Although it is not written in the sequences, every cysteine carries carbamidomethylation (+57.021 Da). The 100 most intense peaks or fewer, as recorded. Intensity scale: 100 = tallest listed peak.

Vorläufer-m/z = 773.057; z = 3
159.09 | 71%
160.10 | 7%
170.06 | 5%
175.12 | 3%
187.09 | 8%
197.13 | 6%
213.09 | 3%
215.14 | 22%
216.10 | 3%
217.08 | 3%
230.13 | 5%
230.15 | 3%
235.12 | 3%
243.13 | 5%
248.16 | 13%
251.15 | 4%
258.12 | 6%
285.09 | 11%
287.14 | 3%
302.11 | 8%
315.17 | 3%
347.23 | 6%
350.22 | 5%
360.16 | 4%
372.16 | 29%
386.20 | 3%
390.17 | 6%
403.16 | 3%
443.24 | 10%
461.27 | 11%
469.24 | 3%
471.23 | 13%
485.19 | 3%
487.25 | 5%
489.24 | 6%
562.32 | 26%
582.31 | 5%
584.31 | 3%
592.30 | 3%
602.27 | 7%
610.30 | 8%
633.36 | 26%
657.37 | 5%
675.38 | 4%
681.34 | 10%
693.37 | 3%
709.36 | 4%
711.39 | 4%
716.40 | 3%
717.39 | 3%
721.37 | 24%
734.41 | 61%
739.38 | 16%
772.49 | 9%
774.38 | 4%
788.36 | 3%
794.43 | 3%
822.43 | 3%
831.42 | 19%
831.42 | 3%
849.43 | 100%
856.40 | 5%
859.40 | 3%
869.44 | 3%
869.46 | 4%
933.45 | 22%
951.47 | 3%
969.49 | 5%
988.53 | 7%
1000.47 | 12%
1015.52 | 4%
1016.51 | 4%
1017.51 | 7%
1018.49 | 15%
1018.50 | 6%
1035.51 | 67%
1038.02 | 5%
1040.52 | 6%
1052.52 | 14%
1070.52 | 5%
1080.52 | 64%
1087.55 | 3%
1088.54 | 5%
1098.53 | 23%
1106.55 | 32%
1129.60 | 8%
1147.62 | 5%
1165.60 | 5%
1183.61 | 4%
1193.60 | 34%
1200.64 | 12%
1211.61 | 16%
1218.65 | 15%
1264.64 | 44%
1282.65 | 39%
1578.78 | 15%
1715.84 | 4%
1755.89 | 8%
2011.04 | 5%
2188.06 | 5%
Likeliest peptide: ELM[Oxidation]VIHPDFLAWDTATNVTK
How sure: very strong
PTMs: oxidation on M3
Theoretical neutral mass: 2316.1460 Da
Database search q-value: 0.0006
From protein: Phage tail sheath protein (HWQ14_08380, A0A7H8UCX9)
Protein positions: 186-205
Taxon: Enterobacter cloacae
Fragment assignments: 159.09 = Imm-W, 160.10 = Imm-W isotope, 213.09 = PD internal, 215.14 = a2, 216.10 = TN internal, 217.08 = DT internal, 230.13 = AW-CO internal, 230.15 = y2-H2O, 235.12 = HP internal, 243.13 = b2, 248.16 = y2, 251.15 = IH internal, 258.12 = AW internal, 287.14 = ATN internal, 302.11 = WD internal, 315.17 = TNV internal, 347.23 = y3, 350.22 = VIH internal, 360.16 = PDF internal, 372.16 = b3-H2O, 386.20 = ATNV internal, 390.17 = b3, 403.16 = WDT internal, 461.27 = y4, 471.23 = b4-H2O, 489.24 = b4, 562.32 = y5, 584.31 = b5-H2O, 633.36 = y6, 675.38 = b6-CH4SO, 711.39 = a6, 716.40 = y7-H2O, 721.37 = b6-H2O, 734.41 = y7, 739.38 = b6, 831.42 = y8-H2O, 849.43 = y8, 933.45 = b8-H2O, 1017.51 = y9-H2O, 1018.49 = y9-NH3, 1035.51 = y9, 1038.02 = y18++, 1080.52 = b9-H2O, 1088.54 = y10-H2O, 1098.53 = b9, 1106.55 = y10, 1147.62 = b10-CH4SO, 1183.61 = a10, 1193.60 = b10-H2O, 1211.61 = b10, 1218.65 = b11-CH4SO, 1264.64 = b11-H2O, 1282.65 = b11, 1578.78 = y14, 1715.84 = y15, 2011.04 = y18-CH4SO

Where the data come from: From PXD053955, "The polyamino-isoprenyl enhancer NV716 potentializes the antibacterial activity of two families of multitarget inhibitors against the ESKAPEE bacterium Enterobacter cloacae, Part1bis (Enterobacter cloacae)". The material is from Enterobacter cloacae. Recorded for this sample: strain: ATCC 23355; material: cell lysate; extract: streptavidin enrichment of click-labelled proteins. The proteins underwent trypsin digestion. The peptides were measured on Q Exactive Plus. Peaks come from MaxQuant's processed lists, in which most multiply charged fragments are given as 1+.